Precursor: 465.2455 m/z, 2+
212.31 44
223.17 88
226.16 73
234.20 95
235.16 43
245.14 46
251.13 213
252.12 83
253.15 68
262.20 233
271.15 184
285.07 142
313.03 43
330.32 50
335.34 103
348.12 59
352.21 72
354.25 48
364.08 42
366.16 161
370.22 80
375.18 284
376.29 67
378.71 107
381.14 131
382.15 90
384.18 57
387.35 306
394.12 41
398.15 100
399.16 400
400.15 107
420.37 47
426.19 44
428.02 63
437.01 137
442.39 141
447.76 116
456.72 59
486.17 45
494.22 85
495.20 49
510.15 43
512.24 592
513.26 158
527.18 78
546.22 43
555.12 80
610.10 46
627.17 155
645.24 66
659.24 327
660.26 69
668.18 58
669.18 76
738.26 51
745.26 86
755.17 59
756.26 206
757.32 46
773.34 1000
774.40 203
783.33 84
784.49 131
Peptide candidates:
#1 GVNFHLDK (99%)
Modified residues: none
Molecular formula: C42H64N12O12
Precursor mass error: -0.2 ppm
Intensity explained: 46%
From protein: Oligopeptide transport ATP-binding protein OppD (oppD, P24136)
Protein positions: 29-36
Taxon: Bacillus subtilis
Measured neutral mass: 928.476 Da
Fragment annotation: 245.14 -> y2-NH3, 262.20 -> y2, 271.15 -> b3, 375.18 -> y3, 376.29 -> y3 M+1, 387.35 -> y6 2+, 494.22 -> y4-H2O, 512.24 -> y4, 513.26 -> y4 M+1, 555.12 -> b5, 659.24 -> y5, 660.26 -> y5 M+1, 773.34 -> y6, 774.40 -> y6 M+1, 783.33 -> b7

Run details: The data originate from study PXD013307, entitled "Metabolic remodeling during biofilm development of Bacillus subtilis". Source species: Bacillus subtilis subsp. subtilis NCIB 3610 = ATCC 6051 = DSM 10. Experimental condition: strain: NCIB 3610; material: pellicle biofilm cells; time: 32 h. enzyme=trypsin. Fragmentation technique: HCD. Low-resolution MS/MS; allow 0.5 m/z on fragment masses.